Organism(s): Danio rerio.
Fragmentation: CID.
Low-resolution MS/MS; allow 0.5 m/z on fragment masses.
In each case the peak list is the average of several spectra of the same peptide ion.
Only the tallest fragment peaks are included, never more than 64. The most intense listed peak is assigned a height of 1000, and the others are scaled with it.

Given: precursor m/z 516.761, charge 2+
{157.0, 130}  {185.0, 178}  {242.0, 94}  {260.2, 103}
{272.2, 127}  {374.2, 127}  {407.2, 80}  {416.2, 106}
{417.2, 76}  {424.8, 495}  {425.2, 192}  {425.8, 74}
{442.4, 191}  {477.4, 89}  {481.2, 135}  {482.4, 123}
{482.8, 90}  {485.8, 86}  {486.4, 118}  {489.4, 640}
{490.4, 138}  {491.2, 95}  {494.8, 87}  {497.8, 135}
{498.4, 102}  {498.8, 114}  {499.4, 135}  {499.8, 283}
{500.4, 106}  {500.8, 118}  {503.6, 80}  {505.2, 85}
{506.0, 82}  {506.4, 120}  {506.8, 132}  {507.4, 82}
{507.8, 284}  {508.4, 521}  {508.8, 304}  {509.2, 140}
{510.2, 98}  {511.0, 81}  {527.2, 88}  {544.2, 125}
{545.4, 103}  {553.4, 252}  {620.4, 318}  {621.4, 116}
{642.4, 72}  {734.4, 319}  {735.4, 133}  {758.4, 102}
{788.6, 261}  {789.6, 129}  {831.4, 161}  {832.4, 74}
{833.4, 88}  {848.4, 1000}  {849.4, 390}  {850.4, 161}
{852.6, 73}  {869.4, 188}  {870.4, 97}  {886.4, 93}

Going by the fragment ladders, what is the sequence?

The precursor appears at m/z 516.761 with charge 2+; its neutral mass is 1031.507 Da.

y ions: C-terminus first, starting mass water plus a proton (19.018):
y2 260.2: +241.2 = a mass that would fit K/Q + L/I
y3 374.2: +114.0 = N
y4 489.4: +115.2 = D
y5 620.4: +131.0 = M
y6 734.4: +114.0 = N
y7 848.4: +114.0 = N
Going from the last y ion to the whole peptide (MH+): 184.1 = a mass that would fit A + L/I, or P + S

From the N-terminus, the b series, with one proton (1.007) as its origin:
b2 185.0: +184.0 = a mass that would fit A + L/I, or P + S
b? 544.2: +359.2 = an unread stretch
b? 886.4: +342.2 = a mass that would fit R + W
Last b ion to whole peptide (MH+, less water): 128.1 = K/Q

Between the cleavages of b 886.4 and y 260.2, by the precursor mass: 113.1 = L/I

So far the sequence reads [gap 184.0]NNMDNL(K/Q), with masses in place of the unread parts. L = Leu or Ile.

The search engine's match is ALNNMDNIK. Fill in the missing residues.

The gap of 184.0 is AL, calculated 184.121.
Whole peptide: calculated 1031.507 Da, measured 1031.507.

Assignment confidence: very high
What each peak is: y7 848.4, y4 489.4, y7++ 424.8, y7 13C 849.4, y6 734.4, y5 620.4, precursor-H2O++ 507.8, b8-NH3 869.4, b2 185.0, y4 13C 490.4, y6 13C 735.4, y3 374.2, b5 544.2, y5 13C 621.4, y2 260.2, b8-NH3 13C 870.4, b8 886.4, b5-NH3 527.2, b6-NH3 642.4